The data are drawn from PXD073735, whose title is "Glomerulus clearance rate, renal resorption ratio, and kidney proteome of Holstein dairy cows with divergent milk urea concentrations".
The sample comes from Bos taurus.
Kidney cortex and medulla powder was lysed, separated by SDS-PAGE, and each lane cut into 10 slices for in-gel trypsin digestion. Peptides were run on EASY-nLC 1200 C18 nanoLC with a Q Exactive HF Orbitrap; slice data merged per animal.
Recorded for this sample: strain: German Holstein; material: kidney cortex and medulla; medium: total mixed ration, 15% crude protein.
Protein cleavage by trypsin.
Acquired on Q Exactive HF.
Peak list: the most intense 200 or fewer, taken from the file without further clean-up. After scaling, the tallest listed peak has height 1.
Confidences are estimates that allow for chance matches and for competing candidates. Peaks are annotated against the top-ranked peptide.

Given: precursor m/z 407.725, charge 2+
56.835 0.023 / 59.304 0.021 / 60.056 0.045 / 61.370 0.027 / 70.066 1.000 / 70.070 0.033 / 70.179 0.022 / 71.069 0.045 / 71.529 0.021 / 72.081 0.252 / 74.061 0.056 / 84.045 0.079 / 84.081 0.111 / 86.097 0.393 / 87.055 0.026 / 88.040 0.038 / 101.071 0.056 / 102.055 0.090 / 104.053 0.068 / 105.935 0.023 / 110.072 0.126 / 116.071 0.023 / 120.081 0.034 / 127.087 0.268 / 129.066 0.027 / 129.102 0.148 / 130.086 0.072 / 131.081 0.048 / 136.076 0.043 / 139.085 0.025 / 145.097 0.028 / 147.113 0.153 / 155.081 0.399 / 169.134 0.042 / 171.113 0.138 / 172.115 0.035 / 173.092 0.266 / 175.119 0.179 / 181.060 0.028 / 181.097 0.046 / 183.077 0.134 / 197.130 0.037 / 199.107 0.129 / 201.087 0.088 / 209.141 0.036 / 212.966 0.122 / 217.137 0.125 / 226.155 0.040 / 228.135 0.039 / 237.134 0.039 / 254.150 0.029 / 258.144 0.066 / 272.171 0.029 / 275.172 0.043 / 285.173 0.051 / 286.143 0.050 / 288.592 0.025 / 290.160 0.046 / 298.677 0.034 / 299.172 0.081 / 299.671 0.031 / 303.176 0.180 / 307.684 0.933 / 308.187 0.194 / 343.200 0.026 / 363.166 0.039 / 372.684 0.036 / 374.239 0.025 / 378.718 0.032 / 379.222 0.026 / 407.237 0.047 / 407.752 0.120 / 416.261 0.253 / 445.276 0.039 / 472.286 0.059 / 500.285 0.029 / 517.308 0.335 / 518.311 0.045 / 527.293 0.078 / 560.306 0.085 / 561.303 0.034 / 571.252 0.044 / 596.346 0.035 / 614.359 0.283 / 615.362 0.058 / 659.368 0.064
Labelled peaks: 175.119 y1 +R, 303.176 y2 +Q, 416.261 y3 +L, 517.308 y4 +T, 614.359 y5 +P, 307.684 y5++, 343.200 y6++ +A, 201.087 b2 +EA, 500.285 y4-NH3, 596.346 y5-H2O, 298.677 y5-H2O++, 299.172 y5-NH3++, 183.077 b2-H2O, 102.055 a1, 173.092 a2, 171.113 int PT-CO, 181.097 int PT-H2O, 199.107 int PT, 70.066 imm. P, 74.061 imm. T, 84.045 imm. E-H2O, 86.097 imm. L/I, 101.071 imm. Q, 71.069 imm. P isotope, 172.115 int PT-CO isotope, 299.671 y5-NH3++ isotope, 308.187 y5++ isotope, 518.311 y4 isotope, 615.362 y5 isotope
Proposed peptides:
1. EAPTLQR (confidence 0.99)
Mods: none | Intensity explained: 59% | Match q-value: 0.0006 | Source protein: Patatin like phospholipase domain containing 6 (PNPLA6, F1MJZ8) | Position in protein: 153-159 | Taxon: Bos taurus | Neutral mass: 813.435 Da | Residues whose order the peaks leave open: none